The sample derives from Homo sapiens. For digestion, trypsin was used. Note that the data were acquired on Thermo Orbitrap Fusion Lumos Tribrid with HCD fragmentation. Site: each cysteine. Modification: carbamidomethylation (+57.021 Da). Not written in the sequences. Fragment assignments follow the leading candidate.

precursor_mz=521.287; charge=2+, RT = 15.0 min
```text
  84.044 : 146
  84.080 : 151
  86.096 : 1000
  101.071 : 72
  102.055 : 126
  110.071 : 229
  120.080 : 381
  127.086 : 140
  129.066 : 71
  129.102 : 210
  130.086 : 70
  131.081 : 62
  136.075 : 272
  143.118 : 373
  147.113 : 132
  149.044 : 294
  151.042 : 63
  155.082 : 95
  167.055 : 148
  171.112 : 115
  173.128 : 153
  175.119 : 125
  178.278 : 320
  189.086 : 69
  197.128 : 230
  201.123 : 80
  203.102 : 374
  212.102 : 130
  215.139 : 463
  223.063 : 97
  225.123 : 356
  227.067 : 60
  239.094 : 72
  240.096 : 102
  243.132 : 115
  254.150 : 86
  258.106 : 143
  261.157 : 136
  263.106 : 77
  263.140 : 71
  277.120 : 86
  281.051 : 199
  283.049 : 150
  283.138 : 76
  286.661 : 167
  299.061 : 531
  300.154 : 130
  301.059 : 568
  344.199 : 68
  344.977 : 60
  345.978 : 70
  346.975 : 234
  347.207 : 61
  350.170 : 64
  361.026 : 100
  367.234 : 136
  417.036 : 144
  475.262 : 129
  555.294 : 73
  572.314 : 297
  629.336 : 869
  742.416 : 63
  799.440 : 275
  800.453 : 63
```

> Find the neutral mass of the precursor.
Multiplying (m/z − 1.00728) by 2 gives a neutral mass of 1040.559 Da.

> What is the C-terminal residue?
R (arginine).

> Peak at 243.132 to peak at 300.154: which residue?
Spacing 57.022 -> glycine (G), residue mass 57.021.

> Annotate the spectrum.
{"y1 +R": 175.119, "y3 +AT": 347.207, "y5 +GA": 475.262, "y6 +P": 572.314, "y6++": 286.661, "y7 +G": 629.336, "y8 +I": 742.416, "y9 +G": 799.440, "b2 +EL": 243.132, "b3 +G": 300.154, "b2-H2O": 225.123, "a1": 102.055, "a2": 215.139, "int GPG": 212.102, "int GPGA": 283.138, "E-H2O immonium": 84.044, "L/I immonium": 86.096}

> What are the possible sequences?
ELGIGPGAATR (confidence 0.99)

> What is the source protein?
Agrin (AGRN, O00468), residues 1531 to 1541.